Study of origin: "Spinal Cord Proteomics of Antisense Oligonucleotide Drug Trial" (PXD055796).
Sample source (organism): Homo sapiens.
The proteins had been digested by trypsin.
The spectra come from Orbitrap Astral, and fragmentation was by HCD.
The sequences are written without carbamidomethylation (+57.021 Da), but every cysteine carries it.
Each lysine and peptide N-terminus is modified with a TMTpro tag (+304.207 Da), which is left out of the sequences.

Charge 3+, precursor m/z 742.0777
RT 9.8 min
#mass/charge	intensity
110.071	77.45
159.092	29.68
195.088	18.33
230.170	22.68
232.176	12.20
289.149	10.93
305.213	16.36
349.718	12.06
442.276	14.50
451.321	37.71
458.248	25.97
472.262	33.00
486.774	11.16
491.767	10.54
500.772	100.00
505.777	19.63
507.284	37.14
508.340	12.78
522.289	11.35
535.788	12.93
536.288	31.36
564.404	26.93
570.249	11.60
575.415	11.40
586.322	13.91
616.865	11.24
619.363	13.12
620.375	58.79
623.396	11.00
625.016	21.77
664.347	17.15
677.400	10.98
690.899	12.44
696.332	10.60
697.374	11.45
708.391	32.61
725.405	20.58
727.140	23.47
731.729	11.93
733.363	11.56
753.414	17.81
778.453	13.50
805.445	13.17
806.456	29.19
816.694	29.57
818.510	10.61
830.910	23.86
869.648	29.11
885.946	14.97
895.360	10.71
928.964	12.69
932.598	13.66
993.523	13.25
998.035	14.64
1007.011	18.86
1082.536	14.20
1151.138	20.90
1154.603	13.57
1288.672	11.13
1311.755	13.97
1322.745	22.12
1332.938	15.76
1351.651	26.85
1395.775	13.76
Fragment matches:
451.321 y(1) +K
564.404 y(2) +L
507.284 b(2) +AM
620.375 b(3) +L
806.456 b(4) +W
472.262 b(5)++ +H
500.772 b(6)++ +G
536.288 b(7)++ +A
664.347 b(10)++ +QAG
830.910 b(13)++ +AFD
491.767 b(6)-H2O++
110.071 immonium H
159.092 immonium W
305.213 tag ion
Putative peptide: AMLWHGAQAGAFDLK (prob. 0.99)
Formula: C90[13C]14H160N22[15N]4O25S
Monoisotopic mass: 2223.2120 Da
Share of listed intensity explained: 40%
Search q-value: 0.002
Precursor neutral mass: 2223.211 Da
Specificity: one end was not made by the enzyme
Order not fixed by the main ion series: A1-M2, Q8-G10, A11-D13